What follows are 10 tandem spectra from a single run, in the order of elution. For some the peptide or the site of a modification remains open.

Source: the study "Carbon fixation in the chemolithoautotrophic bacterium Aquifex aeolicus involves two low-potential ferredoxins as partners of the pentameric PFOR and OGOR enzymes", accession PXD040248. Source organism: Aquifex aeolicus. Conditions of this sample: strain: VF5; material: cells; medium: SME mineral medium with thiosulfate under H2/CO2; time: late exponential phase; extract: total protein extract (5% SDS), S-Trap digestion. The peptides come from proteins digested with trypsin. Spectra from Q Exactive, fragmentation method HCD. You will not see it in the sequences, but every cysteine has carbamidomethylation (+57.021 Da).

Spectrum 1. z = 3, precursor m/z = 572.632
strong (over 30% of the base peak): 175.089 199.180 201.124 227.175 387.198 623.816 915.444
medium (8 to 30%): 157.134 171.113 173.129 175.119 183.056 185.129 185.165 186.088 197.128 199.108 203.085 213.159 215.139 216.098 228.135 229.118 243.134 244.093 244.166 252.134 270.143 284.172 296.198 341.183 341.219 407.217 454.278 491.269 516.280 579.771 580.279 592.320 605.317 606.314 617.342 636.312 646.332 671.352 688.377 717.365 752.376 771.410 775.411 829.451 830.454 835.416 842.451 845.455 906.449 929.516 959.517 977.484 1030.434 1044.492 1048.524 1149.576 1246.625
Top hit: ILNEPTAAAM[Oxidation]AYGLHK
ID confidence: confident
Assigned peaks: 199.180 a(2) | 227.175 b(2) | 252.134 int(PTA-H2O) | 270.143 int(PTA) | 284.172 y(2) | 341.183 int(PTAA) | 341.219 b(3) | 454.278 y(4) | 617.342 y(5) | 623.816 y(12) 2+ | 671.352 y(6)-NH3 | 688.377 y(6) | 771.410 y(7)-CH4SO | 835.416 y(7) | 842.451 y(8)-CH4SO | 906.449 y(8) | 977.484 y(9) | 1048.524 y(10) | 1149.576 y(11) | 1246.625 y(12)

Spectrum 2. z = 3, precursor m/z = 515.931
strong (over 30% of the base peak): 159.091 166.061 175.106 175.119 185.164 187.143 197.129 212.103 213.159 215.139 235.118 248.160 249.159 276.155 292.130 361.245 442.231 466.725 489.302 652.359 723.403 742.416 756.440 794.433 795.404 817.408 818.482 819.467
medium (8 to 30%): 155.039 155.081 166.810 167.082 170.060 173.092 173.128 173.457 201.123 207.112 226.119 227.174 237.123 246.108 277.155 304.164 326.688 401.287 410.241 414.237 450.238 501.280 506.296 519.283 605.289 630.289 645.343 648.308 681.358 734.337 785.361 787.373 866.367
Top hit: SGTLTYEAAYQLTK
ID confidence: confident
Assigned peaks: 246.108 b(3) | 248.160 y(2) | 326.688 y(5) 2+ | 361.245 y(3) | 442.231 b(5)-H2O | 489.302 y(4) | 605.289 b(6)-H2O | 652.359 y(5) | 723.403 y(6) | 734.337 b(7)-H2O | 794.433 y(7)

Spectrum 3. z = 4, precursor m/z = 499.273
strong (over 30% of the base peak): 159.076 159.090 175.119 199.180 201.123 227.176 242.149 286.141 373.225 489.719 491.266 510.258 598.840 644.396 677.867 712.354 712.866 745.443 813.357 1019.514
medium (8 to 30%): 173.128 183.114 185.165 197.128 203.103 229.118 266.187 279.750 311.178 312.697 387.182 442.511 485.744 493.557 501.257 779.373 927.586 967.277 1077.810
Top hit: IQVEHPVSEMVTGIDIVK
ID confidence: tentative
Assigned peaks: 242.149 b(2) | 286.141 int(GID) | 373.225 y(7) 2+ | 501.257 b(9)-H2O 2+ | 510.258 b(9) 2+ | 644.396 y(6) | 745.443 y(7) | 1019.514 b(9)

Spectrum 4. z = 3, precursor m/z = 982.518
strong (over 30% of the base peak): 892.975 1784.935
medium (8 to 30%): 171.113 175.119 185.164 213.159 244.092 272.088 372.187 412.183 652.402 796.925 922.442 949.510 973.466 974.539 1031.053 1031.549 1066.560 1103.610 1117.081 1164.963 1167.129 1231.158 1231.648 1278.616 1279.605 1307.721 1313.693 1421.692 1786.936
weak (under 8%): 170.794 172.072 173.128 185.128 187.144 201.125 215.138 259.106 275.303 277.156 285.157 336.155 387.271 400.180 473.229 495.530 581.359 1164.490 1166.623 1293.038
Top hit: LSNGIEVTAYIPGEGHNLQEHSIVLVR
ID confidence: fairly confident
Assigned peaks: 171.113 int(GI) | 172.072 int(NG) | 173.128 a(2) | 175.119 y(1) | 185.164 int(IV-CO) | 201.125 b(2) | 213.159 int(IV) | 244.092 int(GEG) | 277.156 int(YI) | 285.157 int(NGI) | 336.155 int(TAY) | 372.187 b(4) | 387.271 y(3) | 892.975 y(16) 2+ | 949.510 y(17) 2+ | 1031.053 y(18) 2+ | 1066.560 y(19) 2+ | 1117.081 y(20) 2+ | 1166.623 y(21) 2+ | 1167.129 y(21) 2+ 13C | 1231.158 y(22) 2+ | 1307.721 y(11) | 1784.935 y(16)

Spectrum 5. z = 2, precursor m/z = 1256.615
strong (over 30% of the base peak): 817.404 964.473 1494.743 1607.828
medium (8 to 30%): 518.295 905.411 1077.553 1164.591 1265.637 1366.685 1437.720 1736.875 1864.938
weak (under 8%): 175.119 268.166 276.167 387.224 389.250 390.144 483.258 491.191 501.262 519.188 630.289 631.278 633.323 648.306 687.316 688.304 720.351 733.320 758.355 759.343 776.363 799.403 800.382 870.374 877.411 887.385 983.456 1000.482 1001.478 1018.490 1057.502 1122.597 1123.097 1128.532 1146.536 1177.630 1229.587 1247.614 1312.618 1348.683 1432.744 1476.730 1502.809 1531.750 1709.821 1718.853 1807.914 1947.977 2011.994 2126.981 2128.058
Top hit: ATITNM[Oxidation]GAELGATTSIFPSDEITR
ID confidence: confident
Assigned peaks: 175.119 y(1) | 268.166 b(3)-H2O | 276.167 y(2) | 387.224 b(4) | 389.250 y(3) | 390.144 int(NM[Oxidation]GA) | 483.258 b(5)-H2O | 501.262 b(5) | 518.295 y(4) | 630.289 b(6)-H2O | 631.278 b(6)-NH3 | 633.323 y(5) | 648.306 b(6) | 687.316 b(7)-H2O | 688.304 b(7)-NH3 | 720.351 y(6) | 758.355 b(8)-H2O | 759.343 b(8)-NH3 | 776.363 b(8) | 799.403 y(7)-H2O | 800.382 y(7)-NH3 | 817.404 y(7) | 877.411 a(9) | 887.385 b(9)-H2O | 905.411 b(9) | 964.473 y(8) | 1000.482 b(10)-H2O | 1001.478 b(10)-H2O 13C | 1018.490 b(10) | 1057.502 b(11)-H2O | 1077.553 y(9) | 1128.532 b(12)-H2O | 1146.536 b(12) | 1164.591 y(10) | 1229.587 b(13)-H2O | 1265.637 y(11) | 1348.683 y(12)-H2O | 1366.685 y(12) | 1437.720 y(13) | 1476.730 y(14)-H2O | 1494.743 y(14) | 1531.750 b(16)-NH3 | 1607.828 y(15) | 1718.853 y(16)-H2O | 1736.875 y(16) | 1807.914 y(17) | 1864.938 y(18) | 1947.977 y(19)-CH4SO

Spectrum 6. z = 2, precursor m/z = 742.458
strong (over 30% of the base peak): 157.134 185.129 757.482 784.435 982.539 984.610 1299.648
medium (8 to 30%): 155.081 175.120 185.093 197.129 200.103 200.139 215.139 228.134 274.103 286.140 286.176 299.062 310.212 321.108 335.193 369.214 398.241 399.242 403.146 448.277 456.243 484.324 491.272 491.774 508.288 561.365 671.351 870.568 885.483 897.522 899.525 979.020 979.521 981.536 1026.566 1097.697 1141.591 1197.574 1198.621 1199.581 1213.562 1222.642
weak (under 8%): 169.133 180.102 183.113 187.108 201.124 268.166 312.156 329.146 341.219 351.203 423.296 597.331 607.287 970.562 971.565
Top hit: LATTLNIPVIITSK
ID confidence: confident
Assigned peaks: 157.134 a(2) | 185.129 b(2) | 268.166 b(3)-H2O | 286.176 b(3) | 310.212 int(IPV) | 335.193 y(3) | 341.219 int(LNI) | 369.214 b(4)-H2O | 423.296 int(IPVI) | 448.277 y(4) | 561.365 y(5) | 757.482 y(7) | 870.568 y(8) | 984.610 y(9) | 1097.697 y(10)

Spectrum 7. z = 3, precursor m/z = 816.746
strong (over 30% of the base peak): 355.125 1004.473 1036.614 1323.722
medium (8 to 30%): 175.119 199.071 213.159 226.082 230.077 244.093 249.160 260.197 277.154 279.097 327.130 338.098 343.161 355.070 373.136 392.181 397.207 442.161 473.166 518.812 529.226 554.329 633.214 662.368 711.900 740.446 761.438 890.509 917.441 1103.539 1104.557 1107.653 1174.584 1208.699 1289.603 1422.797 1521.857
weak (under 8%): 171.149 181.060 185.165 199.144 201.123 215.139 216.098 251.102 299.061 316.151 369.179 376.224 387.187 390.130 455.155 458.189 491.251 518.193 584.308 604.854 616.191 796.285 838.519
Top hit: ENEYDYIVVDTAPTGHTLGLLK
ID confidence: fairly confident
Assigned peaks: 171.149 int(VV-CO) | 185.165 int(IV-CO) | 199.144 int(VV) | 213.159 int(IV) | 215.139 int(TL) | 216.098 a(2) | 226.082 b(2)-H2O | 244.093 b(2) | 249.160 int(YI-CO) | 251.102 int(YD-CO) | 260.197 y(2) | 277.154 int(YI) | 279.097 int(YD) | 316.151 int(VDT) | 355.125 b(3)-H2O | 373.136 b(3) | 376.224 int(YIV) | 387.187 int(VDTA) | 392.181 int(DYI) | 442.161 int(YDY) | 491.251 int(DYIV) | 518.193 b(4)-H2O | 518.812 y(10) 2+ | 554.329 y(11) 2+ | 604.854 y(12) 2+ | 633.214 b(5)-H2O | 662.368 y(13) 2+ | 711.900 y(14) 2+ | 761.438 y(15) 2+ | 796.285 b(6)-H2O | 838.519 y(8) | 890.509 y(17)-H2O 2+ | 1036.614 y(10) | 1107.653 y(11) | 1208.699 y(12) | 1323.722 y(13) | 1422.797 y(14) | 1521.857 y(15)
Another precursor seems to contribute: NDLDAVSPFFEYSK (2+, m/z 816.38): 230.077 b(2) | 343.161 b(3) | 397.207 y(3) | 458.189 b(4) | 529.226 b(5) | 917.441 y(7) | 1004.473 y(8) | 1103.539 y(9) | 1174.584 y(10) | 1289.603 y(11)

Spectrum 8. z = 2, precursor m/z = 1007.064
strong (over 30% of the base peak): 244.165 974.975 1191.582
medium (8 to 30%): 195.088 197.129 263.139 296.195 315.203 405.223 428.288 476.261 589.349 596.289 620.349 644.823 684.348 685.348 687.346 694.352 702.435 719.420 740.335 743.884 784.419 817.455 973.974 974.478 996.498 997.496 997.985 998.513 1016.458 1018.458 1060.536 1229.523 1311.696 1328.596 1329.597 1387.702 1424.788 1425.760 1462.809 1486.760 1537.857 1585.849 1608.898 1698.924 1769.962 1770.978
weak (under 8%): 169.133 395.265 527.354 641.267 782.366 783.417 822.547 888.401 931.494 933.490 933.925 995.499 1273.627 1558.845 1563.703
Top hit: HGPIALIDENMPVVVIAPK
ID confidence: confident
Assigned peaks: 169.133 int(PV-CO) | 195.088 b(2) | 197.129 int(PV) | 244.165 y(2) | 296.195 int(PVV) | 315.203 y(3) | 395.265 int(PIAL) | 405.223 b(4) | 428.288 y(4) | 476.261 b(5) | 527.354 y(5) | 589.349 b(6) | 596.289 b(11) 2+ | 644.823 b(12) 2+ | 685.348 b(13)-H2O 2+ | 694.352 b(13) 2+ | 702.435 b(7) | 743.884 b(14) 2+ | 784.419 b(15)-H2O 2+ | 817.455 b(8) | 822.547 y(8) | 1060.536 b(10) | 1191.582 b(11) | 1311.696 y(12) | 1387.702 b(13) | 1424.788 y(13) | 1486.760 b(14) | 1537.857 y(14) | 1585.849 b(15) | 1608.898 y(15) | 1698.924 b(16) | 1769.962 b(17) | 1770.978 b(17) 13C

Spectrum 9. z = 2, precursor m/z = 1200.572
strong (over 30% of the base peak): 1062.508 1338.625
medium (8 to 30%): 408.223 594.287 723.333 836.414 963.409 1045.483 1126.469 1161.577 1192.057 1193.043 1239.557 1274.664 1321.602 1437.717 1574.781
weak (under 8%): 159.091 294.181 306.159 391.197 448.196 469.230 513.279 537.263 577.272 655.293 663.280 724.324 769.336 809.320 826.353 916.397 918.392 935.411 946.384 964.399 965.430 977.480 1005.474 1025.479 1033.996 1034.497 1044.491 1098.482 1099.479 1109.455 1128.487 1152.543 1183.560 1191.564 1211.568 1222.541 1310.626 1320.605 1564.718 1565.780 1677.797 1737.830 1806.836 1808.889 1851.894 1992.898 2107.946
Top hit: WFNTNYHYLVPELEGENFK
ID confidence: confident
Assigned peaks: 159.091 W immonium | 294.181 y(2) | 306.159 a(2) | 391.197 y(3)-NH3 | 408.223 y(3) | 448.196 b(3) | 469.230 int(PELE) | 513.279 int(HYLV) | 537.263 y(4) | 577.272 int(YHYL) | 594.287 y(5) | 655.293 int(PELEGE) | 663.280 b(5) | 723.333 y(6) | 809.320 b(6)-NH3 | 826.353 b(6) | 836.414 y(7) | 935.411 a(7) | 946.384 b(7)-NH3 | 963.409 b(7) | 1025.479 y(17)-NH3 2+ | 1033.996 y(17) 2+ | 1034.497 y(17) 2+ 13C | 1044.491 y(9)-H2O | 1045.483 y(9)-NH3 | 1062.508 y(9) | 1098.482 a(8) | 1099.479 a(8) 13C | 1109.455 b(8)-NH3 | 1126.469 b(8) | 1161.577 y(10) | 1191.564 precursor-H2O 2+ | 1192.057 precursor-NH3 2+ | 1211.568 a(9) | 1222.541 b(9)-NH3 | 1239.557 b(9) | 1274.664 y(11) | 1310.626 a(10) | 1320.605 b(10)-H2O | 1321.602 b(10)-NH3 | 1338.625 b(10) | 1437.717 y(12) | 1564.718 b(12) | 1574.781 y(13) | 1677.797 b(13) | 1737.830 y(14) | 1806.836 b(14) | 1851.894 y(15) | 1992.898 b(16)

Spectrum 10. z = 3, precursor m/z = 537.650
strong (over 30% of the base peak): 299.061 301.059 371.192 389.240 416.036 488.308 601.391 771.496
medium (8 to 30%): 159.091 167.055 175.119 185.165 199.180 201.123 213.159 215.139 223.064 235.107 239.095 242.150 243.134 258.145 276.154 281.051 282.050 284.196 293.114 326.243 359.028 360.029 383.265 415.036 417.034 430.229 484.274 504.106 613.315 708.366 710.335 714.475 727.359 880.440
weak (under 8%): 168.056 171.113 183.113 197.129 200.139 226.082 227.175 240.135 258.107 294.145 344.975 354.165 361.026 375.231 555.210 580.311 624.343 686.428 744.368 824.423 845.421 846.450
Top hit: IQEIENLGLIVLEK
ID confidence: confident
Assigned peaks: 242.150 b(2) | 258.145 y(2)-H2O | 276.154 y(2) | 284.196 int(LGL) | 326.243 int(LIV) | 354.165 b(3)-NH3 | 371.192 b(3) | 383.265 int(GLIV) | 389.240 y(3) | 484.274 b(4) | 488.308 y(4) | 601.391 y(5) | 613.315 b(5) | 710.335 b(6)-NH3 | 714.475 y(6) | 727.359 b(6) | 771.496 y(7) | 880.440 b(8)-NH3